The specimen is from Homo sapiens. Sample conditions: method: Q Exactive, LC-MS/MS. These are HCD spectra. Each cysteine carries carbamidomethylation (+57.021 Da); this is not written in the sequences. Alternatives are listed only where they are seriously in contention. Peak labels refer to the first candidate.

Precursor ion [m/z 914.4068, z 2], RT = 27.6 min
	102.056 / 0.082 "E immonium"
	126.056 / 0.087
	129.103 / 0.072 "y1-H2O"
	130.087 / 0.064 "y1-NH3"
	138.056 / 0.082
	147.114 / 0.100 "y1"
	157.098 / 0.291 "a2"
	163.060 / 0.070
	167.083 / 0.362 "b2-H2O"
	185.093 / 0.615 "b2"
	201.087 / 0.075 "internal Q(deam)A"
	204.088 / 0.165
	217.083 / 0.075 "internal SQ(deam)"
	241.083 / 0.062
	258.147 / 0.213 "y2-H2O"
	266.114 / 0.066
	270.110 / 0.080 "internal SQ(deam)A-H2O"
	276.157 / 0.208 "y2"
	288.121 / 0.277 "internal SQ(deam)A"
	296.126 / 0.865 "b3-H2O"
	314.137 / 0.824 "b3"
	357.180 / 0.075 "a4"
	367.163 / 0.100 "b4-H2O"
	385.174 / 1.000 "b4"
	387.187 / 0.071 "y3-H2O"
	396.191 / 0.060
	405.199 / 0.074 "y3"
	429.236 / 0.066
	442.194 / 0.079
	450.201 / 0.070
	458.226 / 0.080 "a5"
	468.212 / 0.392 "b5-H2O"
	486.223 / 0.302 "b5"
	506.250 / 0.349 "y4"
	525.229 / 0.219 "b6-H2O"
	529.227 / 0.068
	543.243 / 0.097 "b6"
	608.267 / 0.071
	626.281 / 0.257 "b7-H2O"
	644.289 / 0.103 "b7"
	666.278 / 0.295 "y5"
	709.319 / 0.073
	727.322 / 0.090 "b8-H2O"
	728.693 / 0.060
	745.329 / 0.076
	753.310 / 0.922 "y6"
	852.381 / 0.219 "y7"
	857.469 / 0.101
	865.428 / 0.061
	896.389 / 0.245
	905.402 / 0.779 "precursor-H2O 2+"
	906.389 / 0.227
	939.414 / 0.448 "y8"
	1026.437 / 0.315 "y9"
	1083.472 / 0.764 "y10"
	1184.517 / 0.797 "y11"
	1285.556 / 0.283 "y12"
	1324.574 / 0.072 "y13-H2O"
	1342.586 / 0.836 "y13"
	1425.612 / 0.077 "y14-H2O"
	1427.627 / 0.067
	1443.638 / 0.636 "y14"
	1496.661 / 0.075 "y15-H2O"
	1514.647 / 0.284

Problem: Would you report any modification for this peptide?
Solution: Yes. Present: deamidation on Q3.

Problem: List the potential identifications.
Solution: PSQ(deam)ATGTTGSSVSCTEEK (confidence 0.99)

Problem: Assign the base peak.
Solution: The peak at m/z 385.174 is assigned to b4, which represents the first 4 residues (PSQA), charge 1+.